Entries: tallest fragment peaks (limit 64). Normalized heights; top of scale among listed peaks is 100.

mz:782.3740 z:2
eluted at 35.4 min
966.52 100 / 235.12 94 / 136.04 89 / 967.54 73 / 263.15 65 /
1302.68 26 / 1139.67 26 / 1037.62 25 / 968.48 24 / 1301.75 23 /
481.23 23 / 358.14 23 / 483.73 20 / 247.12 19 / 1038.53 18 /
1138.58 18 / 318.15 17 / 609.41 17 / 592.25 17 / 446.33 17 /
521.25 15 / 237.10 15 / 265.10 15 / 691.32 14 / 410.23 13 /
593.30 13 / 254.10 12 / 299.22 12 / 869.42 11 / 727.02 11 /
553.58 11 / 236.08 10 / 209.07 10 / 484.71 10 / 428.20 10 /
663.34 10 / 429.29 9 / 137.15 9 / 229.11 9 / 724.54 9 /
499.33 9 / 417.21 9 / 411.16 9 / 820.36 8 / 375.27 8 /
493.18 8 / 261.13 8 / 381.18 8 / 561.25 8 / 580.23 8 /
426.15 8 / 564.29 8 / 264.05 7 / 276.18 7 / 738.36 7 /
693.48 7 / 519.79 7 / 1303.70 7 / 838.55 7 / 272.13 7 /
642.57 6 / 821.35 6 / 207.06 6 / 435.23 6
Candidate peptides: {"VYYTAPMEYAVEK": "99%"}
Mods: none
Elemental formula: C73H106N14O22S
Mass error: +0.5 ppm
Share of listed intensity explained: 54%
Bond coverage: 10 of 12
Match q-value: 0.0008
Source protein: Peptidase C39-like domain-containing protein (Ccel_2796, B8I7M2)
Protein positions: 128-140
Organism: Ruminiclostridium cellulolyticum
Annotated peaks: 136.04: Imm-Y, 235.12: a2+, 263.15: b2+, 276.18: y2+, 375.27: y3+, 435.23: y7++, 446.33: y4+, 483.73: y8++, 499.33: a4+, 580.23: b5-H2O+, 609.41: y5+, 642.57: y11-H2O++, 738.36: y6+, 869.42: y7+, 966.52: y8+, 967.54: y8+ iso1, 1037.62: y9+, 1038.53: y9+ iso1, 1138.58: y10+, 1301.75: y11+

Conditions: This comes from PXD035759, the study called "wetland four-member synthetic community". Conditions of this sample: organism: Ruminiclostridium cellulolyticum + Desulfovibrio vulgaris + Methanospirillum hungatei + Methanosaeta concilii; strain: H10 + Hildenborough + JF-1 + GP6; material: cells (quad-culture cell pellet); medium: modified VM medium with 10 g/L cellulose. The protein sample was treated with trypsin for digestion. Instrument used: LTQ Orbitrap Elite. Fragmentation used: HCD. Low-resolution MS/MS; allow 0.5 m/z on fragment masses.